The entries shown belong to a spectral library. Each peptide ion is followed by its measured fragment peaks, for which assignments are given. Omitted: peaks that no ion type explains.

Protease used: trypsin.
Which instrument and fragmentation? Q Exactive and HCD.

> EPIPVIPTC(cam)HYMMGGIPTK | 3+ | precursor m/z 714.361
183.15	74	PI-CO internal
197.13	871	PV internal
199.11	323	a2
209.09	258	b2-H2O
211.14	77	PI internal
227.10	87	b2
248.16	209	y2
310.21	160	IPV internal
327.20	149	y3-H2O
341.13	92	PTC(cam)-H2O internal
345.21	999	y3
359.14	66	PTC(cam) internal
496.20	81	PTC(cam)H internal
572.34	71	y6
659.26	184	PTC(cam)HY internal
703.39	85	y7
746.84	375	y13 2+
834.42	156	y8
997.49	158	y9
1134.55	111	y10
1492.68	215	y13
P(correct): 99%

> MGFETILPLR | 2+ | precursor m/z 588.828
183.15	181	LP-CO internal
187.14	158	TI-CO internal
189.07	237	b2
197.13	151	TI-H2O internal
205.10	156	GF internal
211.14	172	LP internal
215.14	196	TI internal
249.12	142	FE-CO internal
277.12	120	FE internal
334.14	66	GFE internal
336.14	220	b3
360.16	80	FET-H2O internal
368.23	398	y3-NH3
378.17	56	FET internal
385.26	615	y3
481.31	78	y4-NH3
498.34	604	y4
611.42	501	y5
712.47	999	y6
823.50	232	y7-H2O
841.52	710	y7
988.58	135	y8
1045.60	424	y9
P(correct): 99%

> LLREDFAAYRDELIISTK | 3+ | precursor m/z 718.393
199.18	133	a2
201.12	115	IS internal
230.15	115	y2-H2O
248.16	226	y2
314.17	152	b5 2+
335.19	368	y3
627.35	623	b5
675.84	336	b11 2+
740.37	999	b12 2+
774.41	110	b6
796.91	867	b13 2+
845.45	131	b7
853.45	896	b14 2+
888.50	64	a8
910.00	210	b15 2+
916.49	119	b8
944.50	228	b16-H2O 2+
953.50	120	b16 2+
995.53	63	b17-NH3 2+
1051.55	122	a9
1079.55	149	b9
P(correct): 99%